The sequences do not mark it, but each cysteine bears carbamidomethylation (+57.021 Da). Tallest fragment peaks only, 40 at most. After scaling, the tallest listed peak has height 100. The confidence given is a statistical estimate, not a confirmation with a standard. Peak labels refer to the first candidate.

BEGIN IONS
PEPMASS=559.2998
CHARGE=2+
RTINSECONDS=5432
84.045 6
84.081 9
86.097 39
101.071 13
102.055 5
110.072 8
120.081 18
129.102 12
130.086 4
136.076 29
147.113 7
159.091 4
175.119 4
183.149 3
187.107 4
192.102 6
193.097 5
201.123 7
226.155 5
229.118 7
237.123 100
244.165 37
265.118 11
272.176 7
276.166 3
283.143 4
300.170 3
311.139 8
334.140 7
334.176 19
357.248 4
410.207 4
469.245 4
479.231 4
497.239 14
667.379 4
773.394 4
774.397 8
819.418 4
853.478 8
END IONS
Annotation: 147.113 y1 +K, 244.165 y2 +P, 357.248 y3 +I, 667.379 y5 +FY, 853.478 y7 +SV, 265.118 b2 +TY, 129.102 y1-H2O, 130.086 y1-NH3, 226.155 y2-H2O, 334.140 b3-H2O, 237.123 a2, 187.107 int SV, 283.143 int FY-CO, 311.139 int FY, 334.176 int SVF, 410.207 int VFY, 497.239 int YSVF, 84.081 Imm-K-NH3, 86.097 Imm-L/I, 120.081 Imm-F, 136.076 Imm-Y
Putative peptide: TYSVFYIPK
Conf.: very strong
Alternatives: none found
Modified residues: none | Calculated mass: 1116.5855 Da | Precursor error: -0.4 ppm | Matched intensity: 77% | Bond coverage: 5 of 8 | Order taken from the database: T1-Y2, S3-V4, F5-Y6

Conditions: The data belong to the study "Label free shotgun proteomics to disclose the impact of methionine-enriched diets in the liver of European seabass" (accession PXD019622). The origin of the sample is Dicentrarchus labrax. Sample conditions: material: liver; time: 85 days of feeding. The proteins were cleaved with trypsin. The instrument was Q Exactive.